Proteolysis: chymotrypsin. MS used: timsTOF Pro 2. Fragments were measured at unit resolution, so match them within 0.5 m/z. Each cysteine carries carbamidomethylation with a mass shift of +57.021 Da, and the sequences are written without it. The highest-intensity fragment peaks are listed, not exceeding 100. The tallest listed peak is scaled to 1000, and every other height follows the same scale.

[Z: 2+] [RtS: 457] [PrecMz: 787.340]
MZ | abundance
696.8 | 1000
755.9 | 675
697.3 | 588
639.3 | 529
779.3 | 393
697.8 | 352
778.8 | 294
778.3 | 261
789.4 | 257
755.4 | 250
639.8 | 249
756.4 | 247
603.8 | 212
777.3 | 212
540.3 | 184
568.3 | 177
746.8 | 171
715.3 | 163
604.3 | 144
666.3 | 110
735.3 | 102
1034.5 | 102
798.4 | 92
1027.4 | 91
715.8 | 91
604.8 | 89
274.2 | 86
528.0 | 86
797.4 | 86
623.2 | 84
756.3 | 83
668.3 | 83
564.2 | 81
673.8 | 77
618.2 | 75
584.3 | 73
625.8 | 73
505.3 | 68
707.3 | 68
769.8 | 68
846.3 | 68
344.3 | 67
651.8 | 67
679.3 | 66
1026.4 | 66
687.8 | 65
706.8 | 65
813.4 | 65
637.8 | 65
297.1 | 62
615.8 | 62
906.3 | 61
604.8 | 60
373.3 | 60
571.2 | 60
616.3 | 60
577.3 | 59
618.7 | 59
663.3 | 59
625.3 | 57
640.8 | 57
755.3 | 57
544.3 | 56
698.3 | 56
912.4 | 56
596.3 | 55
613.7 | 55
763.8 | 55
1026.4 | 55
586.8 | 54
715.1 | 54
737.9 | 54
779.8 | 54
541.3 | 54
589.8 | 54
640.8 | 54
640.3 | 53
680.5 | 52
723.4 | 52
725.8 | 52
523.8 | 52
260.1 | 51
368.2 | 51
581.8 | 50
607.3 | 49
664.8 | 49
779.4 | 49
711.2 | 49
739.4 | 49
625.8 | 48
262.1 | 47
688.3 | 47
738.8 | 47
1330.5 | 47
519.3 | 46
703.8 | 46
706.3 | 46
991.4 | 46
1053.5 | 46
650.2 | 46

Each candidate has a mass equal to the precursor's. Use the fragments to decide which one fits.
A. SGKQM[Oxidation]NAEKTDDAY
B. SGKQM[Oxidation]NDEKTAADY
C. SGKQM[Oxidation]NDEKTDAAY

Select B (SGKQM[Oxidation]NDEKTAADY).

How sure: high
Annotated peaks: 297.1 (y2), 368.2 (y3), 540.3 (y5), 668.3 (y6), 797.4 (y7), 912.4 (y8), 1026.4 (y9), 715.3 (y12 2+), 777.3 (b7), 906.3 (b8), 1034.5 (b9), 568.3 (b10 2+), 603.8 (b11 2+), 639.3 (b12 2+), 696.8 (b13 2+), 373.3 (a4), 778.3 (precursor-H2O 2+), 541.3 (y5 13C)